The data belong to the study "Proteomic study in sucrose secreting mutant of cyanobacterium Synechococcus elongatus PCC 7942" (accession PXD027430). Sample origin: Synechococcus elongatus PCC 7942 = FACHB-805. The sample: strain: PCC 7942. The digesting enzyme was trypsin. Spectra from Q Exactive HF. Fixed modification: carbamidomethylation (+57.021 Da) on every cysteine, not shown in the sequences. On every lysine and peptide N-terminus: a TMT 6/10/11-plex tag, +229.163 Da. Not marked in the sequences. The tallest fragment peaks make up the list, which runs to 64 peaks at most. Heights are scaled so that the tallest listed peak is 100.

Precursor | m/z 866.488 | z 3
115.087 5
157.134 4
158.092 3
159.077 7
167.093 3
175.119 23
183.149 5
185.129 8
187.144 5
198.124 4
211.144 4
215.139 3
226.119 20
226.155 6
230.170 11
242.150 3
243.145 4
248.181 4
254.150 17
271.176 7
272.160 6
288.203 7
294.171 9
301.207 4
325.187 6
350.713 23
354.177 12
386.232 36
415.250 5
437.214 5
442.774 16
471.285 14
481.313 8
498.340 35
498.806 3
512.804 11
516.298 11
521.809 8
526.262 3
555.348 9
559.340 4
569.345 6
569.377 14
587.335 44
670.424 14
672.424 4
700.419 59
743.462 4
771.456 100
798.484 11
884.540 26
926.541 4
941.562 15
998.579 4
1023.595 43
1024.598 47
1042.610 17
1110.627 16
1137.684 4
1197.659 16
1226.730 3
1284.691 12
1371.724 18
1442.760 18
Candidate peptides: {"ANTALALGTIASSSSPQQTAPILR": 0.99}
Mods: only the fixed ones
Molecular formula: C109[13C]4H194N31[15N]O37
Backbone bonds with an ion: 22 of 23
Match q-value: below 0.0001
Residues the ladder does not order: P21-I22
Labelled peaks:
115.087 5 unassigned
157.134 4 internal AL-CO
158.092 3 y1-NH3
159.077 7 internal GT
167.093 3 unassigned
175.119 23 y1
183.149 5 internal PI-CO
185.129 8 internal AL
187.144 5 internal TI-CO
198.124 4 internal PQ-CO
211.144 4 internal PI
215.139 3 internal TI
226.119 20 internal PQ
226.155 6 unassigned
230.170 11 cleaved tag
242.150 3 internal ALG
243.145 4 unassigned
248.181 4 unassigned
254.150 17 internal LGT-H2O
271.176 7 y2-NH3
272.160 6 internal LGT
288.203 7 y2
294.171 9 unassigned
301.207 4 b1
325.187 6 unassigned
350.713 23 unassigned
354.177 12 internal PQQ
386.232 36 unassigned
415.250 5 b2
437.214 5 unassigned
442.774 16 unassigned
471.285 14 unassigned
481.313 8 y4-NH3
498.340 35 y4
498.806 3 unassigned
512.804 11 unassigned
516.298 11 b3
521.809 8 unassigned
526.262 3 internal PQQTA
555.348 9 unassigned
559.340 4 a4
569.345 6 unassigned
569.377 14 y5
587.335 44 b4
670.424 14 y6
672.424 4 a5
700.419 59 b5
743.462 4 a6
771.456 100 b6
798.484 11 y7
884.540 26 b7
926.541 4 y8
941.562 15 b8
998.579 4 unassigned
1023.595 43 y9
1024.598 47 b9-H2O
1042.610 17 b9
1110.627 16 y10
1137.684 4 b10-H2O
1197.659 16 y11
1226.730 3 b11
1284.691 12 y12
1371.724 18 y13
1442.760 18 y14